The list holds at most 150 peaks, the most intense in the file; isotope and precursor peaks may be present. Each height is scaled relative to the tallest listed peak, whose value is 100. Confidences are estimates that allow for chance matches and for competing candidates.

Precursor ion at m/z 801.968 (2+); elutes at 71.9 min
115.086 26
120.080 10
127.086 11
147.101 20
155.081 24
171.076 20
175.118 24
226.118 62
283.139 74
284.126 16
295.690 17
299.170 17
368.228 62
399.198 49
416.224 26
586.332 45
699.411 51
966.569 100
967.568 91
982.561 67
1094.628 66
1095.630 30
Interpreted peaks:
y1 +R: 175.118
y4 +PGS: 416.224
y6 +GL: 586.332
y7 +L: 699.411
y10 +PGI: 966.569
y12 +GA: 1094.628
b2 +PQ: 226.118
b3 +G: 283.139
y4-17: 399.198
internal PG-28: 127.086
internal PG: 155.081
internal QGL: 299.170
y10 iso1: 967.568
y12 iso1: 1095.630
Shortlist: {"PQGLLGAPGILGLPGSR": "99%"}
Formula: C72H123N21O20 | Cleavages seen: 8 of 16 | Organism: Homo sapiens | Termini: one end was not made by the enzyme

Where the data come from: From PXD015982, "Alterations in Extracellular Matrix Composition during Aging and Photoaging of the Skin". Taxon: Homo sapiens. The sample: material: skin, hip; extract: insoluble ECM fraction (CNBr digest). Peptides were generated by digestion with trypsin. Acquisition instrument: LTQ Orbitrap Velos.